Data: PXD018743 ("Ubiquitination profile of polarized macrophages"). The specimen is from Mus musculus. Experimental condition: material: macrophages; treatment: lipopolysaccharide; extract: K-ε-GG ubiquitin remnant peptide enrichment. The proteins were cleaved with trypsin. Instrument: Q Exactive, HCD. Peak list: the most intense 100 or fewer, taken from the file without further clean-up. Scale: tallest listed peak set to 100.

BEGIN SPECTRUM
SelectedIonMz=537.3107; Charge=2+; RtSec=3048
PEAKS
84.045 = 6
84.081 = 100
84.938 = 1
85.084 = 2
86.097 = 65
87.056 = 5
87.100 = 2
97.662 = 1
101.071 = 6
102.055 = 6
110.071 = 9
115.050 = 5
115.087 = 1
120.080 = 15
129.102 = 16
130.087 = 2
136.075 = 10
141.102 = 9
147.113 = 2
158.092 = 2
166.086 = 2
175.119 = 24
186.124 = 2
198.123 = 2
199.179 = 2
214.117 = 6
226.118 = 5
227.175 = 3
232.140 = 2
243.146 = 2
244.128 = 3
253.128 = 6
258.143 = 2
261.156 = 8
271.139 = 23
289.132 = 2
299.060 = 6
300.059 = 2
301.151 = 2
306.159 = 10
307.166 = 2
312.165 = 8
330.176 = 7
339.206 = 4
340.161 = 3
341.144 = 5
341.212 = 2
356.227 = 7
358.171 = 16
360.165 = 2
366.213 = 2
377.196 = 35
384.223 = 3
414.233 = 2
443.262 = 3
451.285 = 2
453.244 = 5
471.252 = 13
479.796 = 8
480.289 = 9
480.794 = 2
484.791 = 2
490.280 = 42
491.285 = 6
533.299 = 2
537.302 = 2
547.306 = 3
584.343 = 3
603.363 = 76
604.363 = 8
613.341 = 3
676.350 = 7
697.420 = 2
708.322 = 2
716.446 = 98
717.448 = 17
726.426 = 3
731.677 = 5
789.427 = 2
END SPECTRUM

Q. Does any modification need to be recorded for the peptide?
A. Yes. The peptide carries the following: a diglycine remnant of ubiquitin on K2.

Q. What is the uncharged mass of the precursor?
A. Mass (neutral) 1072.607 Da, computed as (m/z − 1.00728) × 2.

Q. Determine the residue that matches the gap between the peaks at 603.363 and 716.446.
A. The gap is 113.083, which matches leucine or isoleucine (L/I), residue mass 113.084.

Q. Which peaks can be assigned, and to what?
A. [(175.119, "y(1)"), (306.159, "y(2)"), (377.196, "y(3)"), (490.280, "y(4)"), (603.363, "y(5)"), (716.446, "y(6)"), (479.796, "y(7) 2+"), (358.171, "b(2)"), (471.252, "b(3)"), (584.343, "b(4)"), (697.420, "b(5)"), (158.092, "y(1)-NH3"), (289.132, "y(2)-NH3"), (360.165, "y(3)-NH3"), (340.161, "b(2)-H2O"), (341.144, "b(2)-NH3"), (453.244, "b(3)-H2O"), (330.176, "a(2)"), (443.262, "a(3)"), (199.179, "internal LL-CO"), (227.175, "internal LL"), (356.227, "internal K[+114.0429]L"), (86.097, "L/I immonium"), (87.100, "L/I immonium 13C"), (491.285, "y(4) 13C"), (604.363, "y(5) 13C"), (717.448, "y(6) 13C")]

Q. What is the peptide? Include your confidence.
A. DK[+114.0429]LLLAMR, probability 0.99

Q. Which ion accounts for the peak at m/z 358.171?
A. At m/z 358.171: b(2), corresponding to the first 2 residues (DK), charge 1+.

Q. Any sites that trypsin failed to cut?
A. No, none.

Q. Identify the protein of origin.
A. Schlafen family member 5 (Slfn5, Q8CBA2), residues 798 to 805; number of other genes with the same peptide: 2.